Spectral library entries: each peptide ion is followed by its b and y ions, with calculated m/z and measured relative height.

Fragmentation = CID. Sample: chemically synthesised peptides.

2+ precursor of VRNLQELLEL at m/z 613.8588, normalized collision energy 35
256.177 Th / 1 b2, 261.145 Th / 7 y2
306.185 Th / 1 b5++, 370.220 Th / 1 b3
374.229 Th / 4 y3, 427.248 Th / 5 b7++
483.304 Th / 4 b4, 483.790 Th / 23 b8++
487.313 Th / 2 y4, 548.311 Th / 100 b9++
564.325 Th / 1 y9++, 611.362 Th / 1 b5
616.355 Th / 1 y5, 740.405 Th / 6 b6
744.414 Th / 1 y6, 853.489 Th / 17 b7
857.498 Th / 1 y7, 966.573 Th / 38 b8
971.541 Th / 1 y8, 1095.616 Th / 5 b9
1127.642 Th / 1 y9

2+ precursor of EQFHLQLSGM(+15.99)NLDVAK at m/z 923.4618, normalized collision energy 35
258.108 Th / 1 b2, 317.218 Th / 22 y3
405.177 Th / 2 b3, 432.218 Th / 21 y8++
432.245 Th / 21 y4, 492.251 Th / 2 b8++
520.762 Th / 1 b9++, 532.276 Th / 1 y10++
542.236 Th / 20 b4, 545.329 Th / 7 y5
594.279 Th / 1 b10++, 596.306 Th / 1 y11++
651.301 Th / 1 b11++, 652.848 Th / 2 y12++
655.320 Th / 49 b5, 659.372 Th / 16 y6
707.843 Th / 2 b12++, 721.377 Th / 33 y13++
765.356 Th / 63 b13++, 783.378 Th / 51 b6
806.408 Th / 16 y7, 814.891 Th / 2 b14++
850.409 Th / 20 b15++, 858.941 Th / 9 y15++
863.429 Th / 52 y8, 896.462 Th / 58 b7
950.461 Th / 100 y9, 983.495 Th / 23 b8
1040.516 Th / 5 b9, 1063.545 Th / 80 y10
1187.551 Th / 8 b10, 1191.604 Th / 76 y11
1301.594 Th / 4 b11, 1304.688 Th / 62 y12
1414.678 Th / 14 b12, 1441.747 Th / 12 y13
1529.705 Th / 22 b13, 1588.815 Th / 4 y14
1628.774 Th / 19 b14, 1699.811 Th / 8 b15
1716.874 Th / 1 y15

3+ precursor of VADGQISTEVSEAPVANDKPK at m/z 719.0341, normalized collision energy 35
244.147 Th / 7 y4++, 244.166 Th / 7 y2
286.140 Th / 19 b3, 301.169 Th / 17 y5++
336.687 Th / 2 y6++, 343.161 Th / 7 b4
372.261 Th / 19 y3, 386.222 Th / 2 y7++
434.748 Th / 36 y8++, 470.267 Th / 15 y9++
471.220 Th / 52 b5, 487.287 Th / 4 y4
578.304 Th / 23 y11++, 584.304 Th / 70 b6
601.330 Th / 10 y5, 627.838 Th / 24 y12++
671.336 Th / 8 b7, 672.367 Th / 17 y6
742.883 Th / 49 y14++, 771.436 Th / 8 y7
772.384 Th / 5 b8, 868.489 Th / 100 y8
901.426 Th / 12 b9, 939.526 Th / 19 y9
1000.495 Th / 10 b10, 1004.995 Th / 1 b20++
1068.568 Th / 5 y10, 1087.527 Th / 1 b11
1155.600 Th / 12 y11, 1216.569 Th / 6 b12
1254.669 Th / 3 y12, 1287.606 Th / 9 b13
1383.711 Th / 1 y13, 1384.659 Th / 1 b14
1483.728 Th / 1 b15, 1484.759 Th / 1 y14
1554.765 Th / 1 b16, 1812.934 Th / 1 y17

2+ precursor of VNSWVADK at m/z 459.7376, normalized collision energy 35
147.113 Th / 2 y1, 214.119 Th / 34 b2
262.140 Th / 7 y2, 301.151 Th / 7 b3
309.666 Th / 1 y5++, 333.177 Th / 14 y3
353.182 Th / 1 y6++, 410.203 Th / 2 y7++
432.245 Th / 16 y4, 487.230 Th / 2 b4
586.298 Th / 4 b5, 618.325 Th / 17 y5
657.336 Th / 3 b6, 705.357 Th / 100 y6
772.362 Th / 4 b7, 819.400 Th / 18 y7

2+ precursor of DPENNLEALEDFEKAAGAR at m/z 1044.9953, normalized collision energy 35
303.178 Th / 3 y3, 342.130 Th / 3 b3
374.215 Th / 12 y4, 445.252 Th / 23 y5
456.173 Th / 4 b4, 482.746 Th / 1 y9++
547.267 Th / 1 y10++, 570.215 Th / 8 b5
573.347 Th / 29 y6, 603.809 Th / 1 y11++
639.328 Th / 4 y12++, 683.299 Th / 18 b6
702.389 Th / 15 y7, 760.391 Th / 7 y14++
812.342 Th / 27 b7, 817.413 Th / 12 y15++
849.458 Th / 85 y8, 858.392 Th / 4 b15++
874.434 Th / 100 y16++, 883.379 Th / 19 b8
922.421 Th / 6 b17++, 938.955 Th / 88 y17++
957.939 Th / 5 b18++, 964.485 Th / 66 y9
996.463 Th / 35 b9, 1093.527 Th / 76 y10
1125.506 Th / 23 b10, 1206.611 Th / 58 y11
1240.533 Th / 23 b11, 1277.648 Th / 98 y12
1387.601 Th / 8 b12, 1406.691 Th / 66 y13
1516.644 Th / 11 b13, 1519.775 Th / 21 y14
1633.818 Th / 8 y15, 1644.739 Th / 4 b14
1715.776 Th / 8 b15, 1747.861 Th / 7 y16
1786.813 Th / 8 b16, 1843.834 Th / 2 b17
1876.904 Th / 2 y17, 1914.872 Th / 5 b18

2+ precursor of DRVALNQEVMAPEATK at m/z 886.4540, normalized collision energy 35
248.160 Th / 1 y2, 272.135 Th / 2 b2
319.198 Th / 9 y3, 371.204 Th / 1 b3
442.241 Th / 1 b4, 448.240 Th / 2 y4
463.738 Th / 1 b8++, 488.244 Th / 1 y9++
513.272 Th / 3 b9++, 545.293 Th / 49 y5
552.274 Th / 1 y10++, 555.325 Th / 5 b5
578.793 Th / 2 b10++, 609.295 Th / 1 y11++
614.311 Th / 2 b11++, 616.330 Th / 20 y6
662.838 Th / 2 b12++, 669.368 Th / 5 b6
701.356 Th / 1 y13++, 727.359 Th / 3 b13++
747.371 Th / 17 y7, 762.877 Th / 1 b14++
797.426 Th / 6 b7, 813.401 Th / 2 b15++
828.941 Th / 100 y15++, 846.439 Th / 20 y8
926.469 Th / 21 b8, 975.482 Th / 5 y9
1025.537 Th / 22 b9, 1103.540 Th / 2 y10
1156.578 Th / 36 b10, 1217.583 Th / 6 y11
1227.615 Th / 98 b11, 1324.668 Th / 1 b12
1330.667 Th / 3 y12, 1401.704 Th / 1 y13
1453.710 Th / 15 b13, 1500.773 Th / 2 y14
1524.748 Th / 15 b14, 1625.795 Th / 8 b15

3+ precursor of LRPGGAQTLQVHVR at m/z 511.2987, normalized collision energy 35
175.119 Th / 10 y1, 184.126 Th / 1 b3++
206.127 Th / 7 y3++, 241.148 Th / 5 b5++
255.661 Th / 5 y4++, 270.192 Th / 17 b2
274.187 Th / 14 y2, 276.666 Th / 6 b6++
319.690 Th / 5 y5++, 340.696 Th / 14 b7++
367.245 Th / 2 b3, 376.232 Th / 14 y6++
391.219 Th / 34 b8++, 411.246 Th / 53 y3
424.267 Th / 11 b4, 426.756 Th / 11 y7++
447.761 Th / 43 b9++, 481.288 Th / 10 b5
490.785 Th / 7 y8++, 510.315 Th / 1 y4
511.791 Th / 1 b10++, 526.304 Th / 3 y9++
552.325 Th / 15 b6, 554.815 Th / 2 y10++
561.325 Th / 17 b11++, 583.325 Th / 8 y11++
629.854 Th / 27 b12++, 631.852 Th / 19 y12++
638.373 Th / 100 y5, 679.389 Th / 16 b13++
680.384 Th / 24 b7, 709.902 Th / 5 y13++
751.457 Th / 17 y6, 781.432 Th / 23 b8
852.505 Th / 17 y7, 894.516 Th / 13 b9
980.564 Th / 1 y8, 1022.574 Th / 5 b10
1051.601 Th / 1 y9, 1121.643 Th / 4 b11
1258.702 Th / 1 b12

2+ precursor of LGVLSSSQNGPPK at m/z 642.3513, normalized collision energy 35
244.166 Th / 4 y2, 270.181 Th / 25 b3
341.218 Th / 26 y3, 364.190 Th / 1 y7++
383.265 Th / 15 b4, 398.240 Th / 18 y4
407.706 Th / 2 y8++, 451.222 Th / 2 y9++
470.297 Th / 12 b5, 507.764 Th / 14 y10++
512.283 Th / 15 y5, 557.299 Th / 16 y11++
557.329 Th / 16 b6, 585.809 Th / 5 y12++
727.373 Th / 29 y7, 772.420 Th / 5 b8
814.405 Th / 58 y8, 886.463 Th / 7 b9
901.437 Th / 100 y9, 943.484 Th / 24 b10
1014.521 Th / 28 y10, 1040.537 Th / 3 b11
1113.590 Th / 1 y11, 1137.590 Th / 1 b12
1170.611 Th / 1 y12

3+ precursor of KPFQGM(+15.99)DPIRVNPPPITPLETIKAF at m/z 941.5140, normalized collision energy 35
290.179 Th / 1 y5++, 353.173 Th / 1 b6++
365.218 Th / 10 y3, 373.223 Th / 1 b3
411.242 Th / 1 y7++, 459.213 Th / 1 b8++
478.302 Th / 2 y4, 501.282 Th / 1 b4
510.292 Th / 1 y9++, 558.303 Th / 1 b5
579.350 Th / 3 y5, 593.805 Th / 2 b10++
615.361 Th / 1 y11++, 643.340 Th / 1 b11++
663.887 Th / 1 y12++, 700.361 Th / 27 b12++
705.339 Th / 1 b6, 708.393 Th / 2 y6
712.413 Th / 9 y13++, 748.888 Th / 14 b13++
769.435 Th / 1 y14++, 797.414 Th / 4 b14++
818.969 Th / 1 y15++, 820.366 Th / 45 b7
821.477 Th / 26 y7, 897.020 Th / 2 y16++
902.482 Th / 28 b16++, 917.419 Th / 1 b8
918.529 Th / 7 y8, 953.006 Th / 100 b17++
953.562 Th / 100 y17++, 1002.088 Th / 86 y18++
1019.577 Th / 3 y9, 1030.503 Th / 2 b9
1058.075 Th / 5 b19++, 1059.602 Th / 8 y19++
1122.596 Th / 23 b20++, 1132.661 Th / 9 y10
1133.119 Th / 9 y20++, 1161.630 Th / 5 y21++
1173.120 Th / 27 b21++, 1186.604 Th / 2 b10
1225.659 Th / 5 y22++, 1285.672 Th / 1 b11
1293.709 Th / 4 b23++, 1299.193 Th / 4 y23++
1326.767 Th / 4 y12, 1347.720 Th / 4 y24++
1399.715 Th / 5 b12, 1423.820 Th / 7 y13
1496.768 Th / 1 b13, 1537.862 Th / 1 y14
1593.821 Th / 1 b14, 1636.931 Th / 1 y15
1803.957 Th / 1 b16, 1905.005 Th / 1 b17
1906.116 Th / 1 y17

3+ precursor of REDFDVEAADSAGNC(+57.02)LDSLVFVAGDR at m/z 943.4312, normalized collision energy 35
286.151 Th / 1 b2, 290.146 Th / 1 y2
332.140 Th / 1 b5++, 347.167 Th / 13 y3
382.208 Th / 1 y7++, 401.178 Th / 4 b3
418.204 Th / 41 y4, 446.196 Th / 1 b7++
481.714 Th / 3 b8++, 482.267 Th / 4 y9++
517.233 Th / 25 b9++, 517.273 Th / 25 y5
539.780 Th / 1 y10++, 548.246 Th / 3 b4
596.322 Th / 1 y11++, 618.262 Th / 3 b11++
663.273 Th / 6 b5, 664.341 Th / 100 y6
676.337 Th / 2 y12++, 682.292 Th / 5 b13++
733.359 Th / 1 y13++, 739.313 Th / 5 b14++
761.870 Th / 14 y14++, 762.342 Th / 14 b6
763.410 Th / 42 y7, 797.388 Th / 5 y15++
819.328 Th / 14 b15++, 840.904 Th / 6 y16++
875.870 Th / 31 b16++, 876.494 Th / 31 y8
891.384 Th / 9 b7, 898.418 Th / 5 y17++
933.936 Th / 14 y18++, 962.421 Th / 9 b8
963.526 Th / 19 y9, 969.455 Th / 5 y19++
976.900 Th / 6 b18++, 1033.442 Th / 41 b19++
1033.458 Th / 41 b9, 1033.976 Th / 41 y20++
1078.553 Th / 19 y10, 1082.976 Th / 89 b20++
1083.510 Th / 89 y21++, 1141.024 Th / 2 y22++
1148.485 Th / 17 b10, 1156.510 Th / 39 b21++
1191.637 Th / 11 y11, 1206.045 Th / 88 b22++
1214.558 Th / 3 y23++, 1235.517 Th / 6 b11
1241.563 Th / 49 b23++, 1306.555 Th / 9 b12
1327.587 Th / 4 b25++, 1351.667 Th / 5 y12
1363.576 Th / 3 b13, 1465.710 Th / 2 y13
1477.619 Th / 1 b14, 1522.732 Th / 8 y14
1593.769 Th / 1 y15, 1637.650 Th / 1 b15
1680.801 Th / 2 y16, 1750.734 Th / 1 b16
1795.828 Th / 1 y17, 1865.761 Th / 1 b17